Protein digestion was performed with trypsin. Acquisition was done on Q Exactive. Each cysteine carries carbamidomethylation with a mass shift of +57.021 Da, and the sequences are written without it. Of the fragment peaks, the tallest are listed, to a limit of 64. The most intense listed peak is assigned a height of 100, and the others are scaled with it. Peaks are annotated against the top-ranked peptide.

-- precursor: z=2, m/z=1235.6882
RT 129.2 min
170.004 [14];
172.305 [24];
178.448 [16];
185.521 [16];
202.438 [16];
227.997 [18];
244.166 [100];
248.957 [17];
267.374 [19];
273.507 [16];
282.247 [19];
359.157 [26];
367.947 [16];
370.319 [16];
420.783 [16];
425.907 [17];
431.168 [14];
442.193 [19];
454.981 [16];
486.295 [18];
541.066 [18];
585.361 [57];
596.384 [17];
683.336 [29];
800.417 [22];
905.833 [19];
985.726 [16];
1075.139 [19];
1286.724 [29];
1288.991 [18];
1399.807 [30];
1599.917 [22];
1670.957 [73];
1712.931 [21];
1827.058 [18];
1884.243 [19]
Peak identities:
- y2, 244.166
- y16, 1670.957
- y5, 585.361
- y13, 1399.807
- y12, 1286.724
- b8-18, 683.336
- int. TDAA, 359.157
- y15, 1599.917
- b9, 800.417
- y4, 486.295
- y18, 1827.058
Putative peptide: TAITDAAGVASLLTTAETVVVEIPK, 90%
Modified residues: none; Intensity explained: 49%; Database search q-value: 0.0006; Measured neutral mass: 2469.362 Da; Stretches of unproven order: T1-A7, G8-V9, S11-L12, T14-V20, E22-I23, P24-K25